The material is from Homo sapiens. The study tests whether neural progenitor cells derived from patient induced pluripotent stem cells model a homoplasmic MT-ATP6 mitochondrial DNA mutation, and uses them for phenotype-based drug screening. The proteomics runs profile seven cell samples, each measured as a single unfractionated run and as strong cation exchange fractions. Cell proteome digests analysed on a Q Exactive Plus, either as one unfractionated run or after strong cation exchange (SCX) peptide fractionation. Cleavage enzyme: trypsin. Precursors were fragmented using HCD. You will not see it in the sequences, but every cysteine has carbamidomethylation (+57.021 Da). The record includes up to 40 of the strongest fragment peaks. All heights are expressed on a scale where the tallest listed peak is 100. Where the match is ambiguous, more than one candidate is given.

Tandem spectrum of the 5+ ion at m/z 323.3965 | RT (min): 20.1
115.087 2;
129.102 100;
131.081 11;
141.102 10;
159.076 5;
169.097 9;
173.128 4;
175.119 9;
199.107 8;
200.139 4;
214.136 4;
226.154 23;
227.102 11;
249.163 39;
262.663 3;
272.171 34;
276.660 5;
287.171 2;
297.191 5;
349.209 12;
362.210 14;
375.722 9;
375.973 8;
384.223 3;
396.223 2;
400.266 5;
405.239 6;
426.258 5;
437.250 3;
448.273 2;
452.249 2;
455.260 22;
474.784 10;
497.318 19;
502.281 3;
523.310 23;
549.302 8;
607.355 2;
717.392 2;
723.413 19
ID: LSAKPAPPKPEPKPR, 0.98
Mass error: +0.0 ppm; Species: Homo sapiens
Ion assignments: int(SA-CO) = 131.081, int(PA-CO) = 141.102, int(SA) = 159.076, int(PA) = 169.097, a2 = 173.128, y1 = 175.119, int(PE-CO) = 199.107, int(AK) = 200.139, int(KP) = 226.154, int(PE) = 227.102, y4 2+ = 249.163, y2 = 272.171, int(SAK) = 287.171, int(AKP) = 297.191, y9 3+ = 349.209, y6 2+ = 362.210, int(SAKP) = 384.223, y3 = 400.266, b12 3+ = 405.239, y7 2+ = 426.258, int(PKPE) = 452.249, y8 2+ = 474.784, y4 = 497.318, y9 2+ = 523.310, int(PPKPE) = 549.302, b12 2+ = 607.355, y6 = 723.413